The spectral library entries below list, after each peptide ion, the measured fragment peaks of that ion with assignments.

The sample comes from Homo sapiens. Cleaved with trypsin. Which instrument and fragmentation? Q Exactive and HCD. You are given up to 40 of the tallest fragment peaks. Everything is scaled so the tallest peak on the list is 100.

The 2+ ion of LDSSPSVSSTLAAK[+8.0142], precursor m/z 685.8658
120.08 6 / 137.12 21 y1-18 / 147.08 11 int. SS-28 / 155.13 16 y1 / 157.06 18 int. SS-18 /
157.10 18 int. SP-28 / 167.08 12 int. SP-18 / 175.07 6 int. SS / 178.05 11 / 183.11 24 /
185.09 34 int. SP / 201.12 50 a2 / 203.07 6 int. DS / 226.16 23 y2 / 229.12 100 b2 /
254.11 11 / 266.15 16 int. PSV-18 / 271.13 5 / 272.09 12 / 284.16 13 int. PSV /
297.20 21 y3 / 298.14 34 b3-18 / 316.15 19 b3 / 353.18 10 / 357.18 14 /
371.19 18 int. SPSV / 385.17 16 b4-18 / 410.28 13 y4 / 440.21 6 / 484.78 48 y10^2 /
511.33 11 y5 / 591.27 5 / 598.36 13 y6 / 784.47 33 y8 / 871.50 37 y9 /
950.52 5 / 968.55 96 y10 / 1055.57 10 / 1142.60 18 / 1258.63 12
ID confidence: 99%